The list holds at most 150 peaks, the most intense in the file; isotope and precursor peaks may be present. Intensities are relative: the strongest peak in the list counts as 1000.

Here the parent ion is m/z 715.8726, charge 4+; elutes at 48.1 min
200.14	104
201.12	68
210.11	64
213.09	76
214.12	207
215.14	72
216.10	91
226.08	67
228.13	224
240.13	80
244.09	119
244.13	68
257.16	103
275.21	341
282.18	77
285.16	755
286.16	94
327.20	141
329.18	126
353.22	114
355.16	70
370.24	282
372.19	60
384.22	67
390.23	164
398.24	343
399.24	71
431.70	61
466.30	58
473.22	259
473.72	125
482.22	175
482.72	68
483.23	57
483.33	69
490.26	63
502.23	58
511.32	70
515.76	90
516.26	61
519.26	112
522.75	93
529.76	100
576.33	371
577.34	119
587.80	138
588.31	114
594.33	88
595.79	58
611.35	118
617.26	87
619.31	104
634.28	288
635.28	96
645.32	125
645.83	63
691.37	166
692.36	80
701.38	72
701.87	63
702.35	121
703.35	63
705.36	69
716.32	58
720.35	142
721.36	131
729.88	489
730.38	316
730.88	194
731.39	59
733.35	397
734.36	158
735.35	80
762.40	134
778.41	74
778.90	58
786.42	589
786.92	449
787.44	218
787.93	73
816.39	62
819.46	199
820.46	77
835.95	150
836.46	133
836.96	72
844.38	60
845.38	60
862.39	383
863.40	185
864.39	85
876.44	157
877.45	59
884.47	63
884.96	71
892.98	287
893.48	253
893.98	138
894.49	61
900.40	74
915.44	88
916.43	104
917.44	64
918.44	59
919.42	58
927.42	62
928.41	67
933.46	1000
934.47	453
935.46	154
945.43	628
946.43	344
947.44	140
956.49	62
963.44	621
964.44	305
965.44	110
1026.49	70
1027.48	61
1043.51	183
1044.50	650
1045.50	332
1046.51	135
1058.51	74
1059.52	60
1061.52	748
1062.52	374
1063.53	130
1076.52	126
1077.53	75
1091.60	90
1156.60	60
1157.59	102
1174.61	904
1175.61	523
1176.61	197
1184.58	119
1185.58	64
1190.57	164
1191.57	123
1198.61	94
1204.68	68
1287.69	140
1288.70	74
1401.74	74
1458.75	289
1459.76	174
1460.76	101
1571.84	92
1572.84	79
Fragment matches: y2 +KK at 275.21 | y3 +D at 390.23 | y5 +SV at 576.33 | y6 +D at 691.37 | y7 +A at 762.40 | y8 +N at 876.44 | y9 +G at 933.46 | y10 +Q at 1061.52 | y11 +I at 1174.61 | y11^2 at 587.80 | y12 +I at 1287.69 | y13 +N at 1401.74 | y13^2 at 701.38 | y14 +G at 1458.75 | y14^2 at 729.88 | y15 +L at 1571.84 | y15^2 at 786.42 | y16^2 +V at 835.95 | y17^2 +N at 892.98 | b2 +NE at 244.09 | b3 +K at 372.19 | b4 +F at 519.26 | b5 +D at 634.28 | b6 +V at 733.35 | b7 +E at 862.39 | b7^2 at 431.70 | b8 +T at 963.44 | b8^2 at 482.22 | b9 +I at 1076.52 | b10 +N at 1190.57 | b10^2 at 595.79 | b11^2 +V at 645.32 | b12^2 +L at 701.87 | y9-17 at 916.43 | y10-18 at 1043.51 | y10-17 at 1044.50 | y10-17^2 at 522.75 | y11-18 at 1156.60 | y11-17 at 1157.59 | y17-17^2 at 884.47 | b2-18 at 226.08 | b3-17 at 355.16 | b4-17 at 502.23 | b5-17 at 617.26 | b7-18 at 844.38 | b8-18 at 945.43 | b8-18^2 at 473.22 | b9-18 at 1058.51 | b9-18^2 at 529.76 | a2 at 216.10 | a6 at 705.36 | internal IN-28 at 200.14 | internal NV at 214.12 | internal TI at 215.14 | internal IN at 228.13 | internal DK at 244.13 | internal LGN at 285.16 | internal INV at 327.20 | internal TIN at 329.18 | internal NVLG at 384.22 | internal LGNI at 398.24 | internal LGN+i at 286.16 | internal LGNI+i at 399.24 | b8-18^2+i at 473.72 | b8^2+i at 482.72 | b8^2+2i at 483.23 | y11^2+i at 588.31 | b5+i at 635.28 | b11^2+i at 645.83 | y6+i at 692.36 | y14^2+i at 730.38 | y14^2+2i at 730.88 | y14^2+3i at 731.39 | b6+i at 734.36 | b6+2i at 735.35 | y15^2+i at 786.92 | y16^2+i at 836.46 | y16^2+2i at 836.96 | b7+i at 863.40 | y8+i at 877.45 | y17-17^2+i at 884.96 | y17^2+i at 893.48 | y17^2+2i at 893.98 | y9-17+i at 917.44 | y9-17+2i at 918.44 | y9+i at 934.47 | y9+2i at 935.46 | b8-18+i at 946.43 | b8-18+2i at 947.44 | b8+i at 964.44 | b8+2i at 965.44 | y10-17+i at 1045.50 | y10-17+2i at 1046.51 | b9-18+i at 1059.52 | y10+i at 1062.52 | y10+2i at 1063.53 | b9+i at 1077.53 | y11+i at 1175.61 | y11+2i at 1176.61 | b10+i at 1191.57 | y12+i at 1288.70 | y14+i at 1459.76 | y14+2i at 1460.76 | y15+i at 1572.84
Suggested sequence: NEKFDVETINVLGNIIQGNADSVDKK
Match probability: 99%
Precursor error: -0.0 ppm
Explained intensity: 83%
Bond coverage: 22 of 25
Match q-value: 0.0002
Protein match: Larval serum protein 2 (Lsp2, Q24388)

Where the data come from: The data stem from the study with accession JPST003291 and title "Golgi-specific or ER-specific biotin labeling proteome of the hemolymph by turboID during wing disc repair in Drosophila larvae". This one is from Drosophila melanogaster. Sample details: material: larval hemolymph; genotype: fat body Mgat2-V5-TurboID (Golgi-targeted); treatment: wing disc ablation. The proteins were cleaved with trypsin. Mass spectrometer: Q Exactive. Fragmentation method: HCD.